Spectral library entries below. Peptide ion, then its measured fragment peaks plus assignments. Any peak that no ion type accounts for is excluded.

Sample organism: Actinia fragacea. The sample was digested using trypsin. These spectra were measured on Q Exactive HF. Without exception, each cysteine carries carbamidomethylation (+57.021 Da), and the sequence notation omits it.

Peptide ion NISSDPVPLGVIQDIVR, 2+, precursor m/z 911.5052
101.071 12 imm. Q
175.118 11 y1
200.139 80 a2
228.134 60 b2
315.164 11 b3
387.270 8 y3
517.222 11 b5
555.336 17 y10++
713.343 8 b7
743.438 9 y6
899.526 17 y8
1109.663 100 y10
1305.785 52 y12
1594.877 10 y15
Confidence: high

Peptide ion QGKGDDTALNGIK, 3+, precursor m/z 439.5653
129.102 100 y1-H2O
130.086 27 y1-NH3
147.112 46 y1
260.196 9 y2
317.217 21 y3
414.234 12 y4-NH3
431.260 39 y4
469.203 21 b5-NH3
544.343 54 y5
583.245 10 b6-H2O
584.229 24 b6-NH3
615.380 35 y6
Confidence: high

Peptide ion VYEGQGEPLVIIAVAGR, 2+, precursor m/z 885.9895
101.071 7 imm. Q
136.075 17 imm. Y
235.143 23 a2
263.138 17 b2
297.118 9 internal EGQ-H2O
303.176 8 y3
315.127 7 internal EGQ
392.180 5 b3
473.280 13 y5
478.189 4 internal YEGQ
586.364 12 y6
699.448 15 y7
798.517 9 y8
1008.652 100 y10
1137.690 9 y11
1194.715 41 y12
1322.776 7 y13
1379.795 17 y14
1508.842 8 y15
Confidence: high

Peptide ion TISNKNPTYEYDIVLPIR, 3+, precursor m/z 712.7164
102.055 6 imm. E
136.075 40 imm. Y
175.118 18 y1
185.164 4 internal IV-CO
187.144 100 a2
201.123 10 internal IS
211.144 4 internal LP
213.159 4 internal IV
215.138 34 b2
229.117 8 internal DI
265.117 5 internal TY
279.097 4 internal YD
293.112 7 internal YE
313.149 5 internal NPT
330.176 6 internal SNK
368.227 9 y3-NH3
385.254 28 y3
419.723 5 b8-H2O++
444.219 11 internal SNKN
491.213 4 internal PTYE
498.338 33 y4
544.308 4 b5
574.781 4 b10++
597.406 56 y5
658.349 17 b6
710.490 29 y6
769.301 4 internal PTYEYD
825.516 37 y7
838.442 5 b8-H2O
856.448 5 b8
988.580 22 y8
1019.508 4 b9
1117.620 13 y9
1148.562 4 b10
1280.689 10 y10
1426.639 4 b12
1478.785 12 y12
1592.822 4 y13
Confidence: high